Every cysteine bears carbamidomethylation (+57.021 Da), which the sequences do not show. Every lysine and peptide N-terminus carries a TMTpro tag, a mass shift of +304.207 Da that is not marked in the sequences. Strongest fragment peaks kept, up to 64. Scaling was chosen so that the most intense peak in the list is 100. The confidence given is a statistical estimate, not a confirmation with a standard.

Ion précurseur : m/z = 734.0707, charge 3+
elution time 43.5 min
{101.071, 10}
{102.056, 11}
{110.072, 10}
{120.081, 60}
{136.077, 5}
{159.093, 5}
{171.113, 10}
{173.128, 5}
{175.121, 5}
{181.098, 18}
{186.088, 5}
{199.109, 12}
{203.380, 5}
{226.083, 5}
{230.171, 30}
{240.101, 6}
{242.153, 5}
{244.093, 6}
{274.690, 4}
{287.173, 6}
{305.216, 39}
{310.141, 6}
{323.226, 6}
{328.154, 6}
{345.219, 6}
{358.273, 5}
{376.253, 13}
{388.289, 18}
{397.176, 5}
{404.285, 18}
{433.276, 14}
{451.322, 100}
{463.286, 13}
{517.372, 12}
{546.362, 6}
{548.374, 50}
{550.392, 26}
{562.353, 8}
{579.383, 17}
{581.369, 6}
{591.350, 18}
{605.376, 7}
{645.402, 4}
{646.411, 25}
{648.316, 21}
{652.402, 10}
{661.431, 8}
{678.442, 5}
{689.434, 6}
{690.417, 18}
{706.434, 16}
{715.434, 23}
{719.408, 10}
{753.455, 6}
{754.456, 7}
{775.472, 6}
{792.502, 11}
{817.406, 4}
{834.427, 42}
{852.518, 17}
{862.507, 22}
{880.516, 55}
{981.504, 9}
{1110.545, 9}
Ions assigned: y1 (451.322); y2 (550.392); y3 (678.442); y4 (792.502); b1 (376.253); b2 (463.286); b3 (591.350); b4 (719.408); b5 (834.427); b6 (981.504); b7 (1110.545); y3-NH3 (661.431); y4-NH3 (775.472); b5-NH3 (817.406); immonium Q (101.071); immonium E (102.056); immonium F (120.081); intact tag (305.216)
Shortlist:
* ASQQDFENALNQVK | 99%
PTMs: only the fixed ones
Error: +5.5 ppm
Bonds covered: 11 of 13
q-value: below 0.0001

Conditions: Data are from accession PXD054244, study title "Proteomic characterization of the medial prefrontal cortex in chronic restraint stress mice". This sample is of Mus musculus origin. Sample conditions: material: medial prefrontal cortex. Digestion: trypsin. Data were collected on Orbitrap Fusion Lumos.